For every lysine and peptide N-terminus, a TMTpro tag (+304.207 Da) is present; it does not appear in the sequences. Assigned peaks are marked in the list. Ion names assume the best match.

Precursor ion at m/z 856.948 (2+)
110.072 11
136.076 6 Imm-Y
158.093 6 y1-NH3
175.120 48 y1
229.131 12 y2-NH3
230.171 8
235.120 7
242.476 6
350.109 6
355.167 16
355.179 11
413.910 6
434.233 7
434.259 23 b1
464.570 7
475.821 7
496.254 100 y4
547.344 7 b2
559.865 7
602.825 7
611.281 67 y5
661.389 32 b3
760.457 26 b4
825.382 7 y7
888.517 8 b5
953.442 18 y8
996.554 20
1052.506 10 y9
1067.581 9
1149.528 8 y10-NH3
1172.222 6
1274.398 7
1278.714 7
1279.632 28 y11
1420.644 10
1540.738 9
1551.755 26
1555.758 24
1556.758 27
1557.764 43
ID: ELNVQVDDSYAR (firm, 99%)
PTMs: only the fixed ones | Elemental formula: C67[13C]7H118N18[15N]2O26 | Theoretical neutral mass: 1711.8702 Da | Bonds covered: 8 of 11 | From protein: 1-phosphatidylinositol 4,5-bisphosphate phosphodiesterase delta-1 (Plcd1, Q8R3B1) | Protein positions: 171-182 | Protein's organism: Mus musculus | Precursor neutral mass: 1711.881 Da

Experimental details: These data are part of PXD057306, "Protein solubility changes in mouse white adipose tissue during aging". In terms of species, the sample is from Mus musculus. Recorded for this sample: run type: fraction series; material: white adipose tissue; fraction: basic pH reverse phase fraction 19. The peptides come from proteins digested with trypsin. Precursors were fragmented using HCD; instrument: Q Exactive HF.